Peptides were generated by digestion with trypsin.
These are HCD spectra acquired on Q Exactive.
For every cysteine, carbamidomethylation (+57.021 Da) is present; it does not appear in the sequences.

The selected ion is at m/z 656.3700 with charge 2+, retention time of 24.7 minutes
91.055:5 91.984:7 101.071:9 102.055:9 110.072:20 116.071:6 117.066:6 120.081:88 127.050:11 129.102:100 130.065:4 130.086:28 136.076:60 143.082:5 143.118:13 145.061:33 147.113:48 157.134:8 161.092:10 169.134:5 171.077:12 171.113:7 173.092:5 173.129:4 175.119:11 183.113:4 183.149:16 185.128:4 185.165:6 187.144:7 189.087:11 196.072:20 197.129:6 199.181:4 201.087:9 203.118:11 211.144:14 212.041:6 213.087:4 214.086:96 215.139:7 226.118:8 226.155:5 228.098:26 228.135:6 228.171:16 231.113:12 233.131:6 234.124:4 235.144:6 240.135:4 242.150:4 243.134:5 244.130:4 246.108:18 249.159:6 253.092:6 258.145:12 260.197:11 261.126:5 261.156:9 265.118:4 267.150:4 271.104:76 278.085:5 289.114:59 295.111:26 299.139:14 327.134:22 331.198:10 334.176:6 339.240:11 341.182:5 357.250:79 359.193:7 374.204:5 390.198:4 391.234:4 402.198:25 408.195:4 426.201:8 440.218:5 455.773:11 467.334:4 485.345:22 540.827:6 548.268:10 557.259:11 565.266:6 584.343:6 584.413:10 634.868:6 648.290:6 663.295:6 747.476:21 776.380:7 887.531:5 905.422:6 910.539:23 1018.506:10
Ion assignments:
mz,ion
147.113,y1
260.197,y2
357.250,y3
485.345,y4
584.413,y5
747.476,y6
910.539,y7
455.773,y7++
540.827,y9++
584.343,y10++
145.061,b1
289.114,b3
402.198,b4
565.266,b5
129.102,y1-H2O
130.086,y1-NH3
339.240,y3-H2O
467.334,y4-H2O
271.104,b3-H2O
117.066,a1
374.204,a4
143.118,internal-GL-CO
171.113,internal-GL
183.149,internal-PL-CO
211.144,internal-PL
226.155,internal-KP
228.171,internal-VK
240.135,internal-SGL-H2O
258.145,internal-SGL
299.139,internal-YY-CO
327.134,internal-YY
334.176,internal-GLY
391.234,internal-YVK
426.201,internal-YYV
440.218,internal-LYY
136.076,imm. Y
Interpretation: (+43.01)-TSGLYYVKPLK [fairly high]
Elemental formula: C62H98N14O17 | Monoisotopic mass: 1310.7234 Da | Precursor error: +1.5 ppm | Share of listed intensity explained: 54% | Precursor neutral mass: 1310.725 Da